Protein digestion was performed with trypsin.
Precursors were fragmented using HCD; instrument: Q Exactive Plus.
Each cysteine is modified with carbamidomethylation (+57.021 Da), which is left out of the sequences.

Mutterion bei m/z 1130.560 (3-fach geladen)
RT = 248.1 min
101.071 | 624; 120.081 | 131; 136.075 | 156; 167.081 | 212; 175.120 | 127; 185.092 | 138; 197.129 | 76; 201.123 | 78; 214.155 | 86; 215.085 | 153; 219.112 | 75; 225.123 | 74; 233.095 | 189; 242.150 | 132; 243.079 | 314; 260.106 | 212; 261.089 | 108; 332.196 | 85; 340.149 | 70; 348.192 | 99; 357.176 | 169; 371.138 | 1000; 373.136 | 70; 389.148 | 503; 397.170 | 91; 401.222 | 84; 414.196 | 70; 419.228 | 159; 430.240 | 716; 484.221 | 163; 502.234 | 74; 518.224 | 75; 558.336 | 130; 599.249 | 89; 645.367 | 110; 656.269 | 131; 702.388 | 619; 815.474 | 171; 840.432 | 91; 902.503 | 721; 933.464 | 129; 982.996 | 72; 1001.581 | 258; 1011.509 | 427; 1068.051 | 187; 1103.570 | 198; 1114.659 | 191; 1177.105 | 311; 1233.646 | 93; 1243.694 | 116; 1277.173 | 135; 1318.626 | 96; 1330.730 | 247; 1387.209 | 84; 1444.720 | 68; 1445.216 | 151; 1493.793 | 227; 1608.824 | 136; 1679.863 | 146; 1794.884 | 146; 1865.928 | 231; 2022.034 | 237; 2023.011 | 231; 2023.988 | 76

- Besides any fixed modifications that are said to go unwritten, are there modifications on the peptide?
  Modifications to report: none.

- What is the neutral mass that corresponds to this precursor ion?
  3388.658 Da, i.e. (m/z − 1.00728) × 3.

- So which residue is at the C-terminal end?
  Arginine, R.

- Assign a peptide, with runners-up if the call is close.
  EMQLDGYSIFAIGVADADYSELVSIGSKPSAR [high]

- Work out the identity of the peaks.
  - 175.120: y(1)
- 430.240: y(4)
- 558.336: y(5)
- 645.367: y(6)
- 702.388: y(7)
- 815.474: y(8)
- 902.503: y(9)
- 1001.581: y(10)
- 1114.659: y(11)
- 1243.694: y(12)
- 1330.730: y(13)
- 1493.793: y(14)
- 1608.824: y(15)
- 1679.863: y(16)
- 840.432: y(16)^2
- 1794.884: y(17)
- 1865.928: y(18)
- 933.464: y(18)^2
- 982.996: y(19)^2
- 1011.509: y(20)^2
- 1068.051: y(21)^2
- 1103.570: y(22)^2
- 1177.105: y(23)^2
- 1233.646: y(24)^2
- 1277.173: y(25)^2
- 1387.209: y(27)^2
- 1444.720: y(28)^2
- 261.089: b(2)
- 389.148: b(3)
- 502.234: b(4)
- 243.079: b(2)-H2O
- 371.138: b(3)-H2O
- 484.221: b(4)-H2O
- 599.249: b(5)-H2O
- 656.269: b(6)-H2O
- 233.095: a(2)
- 167.081: int(PS-H2O)
- 185.092: int(PS)
- 201.123: int(SI)
- 214.155: int(QL-CO)
- 219.112: int(FA)
- 242.150: int(QL)
- 260.106: int(MQ)
- 332.196: int(IFA)
- 348.192: int(SIF)
- 357.176: int(QLD)
- 373.136: int(ADAD)
- 414.196: int(QLDG)
- 419.228: int(SIFA)
- 101.071: imm Q
- 120.081: imm F
- 136.075: imm Y
- 1445.216: y(28)^2 13C

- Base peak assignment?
  The annotation at m/z 371.138 is b(3)-H2O, which stands for the first 3 residues (EMQ), charge 1+ after loss of water.

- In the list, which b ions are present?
  b2, b3 and b4.

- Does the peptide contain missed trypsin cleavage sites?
  None.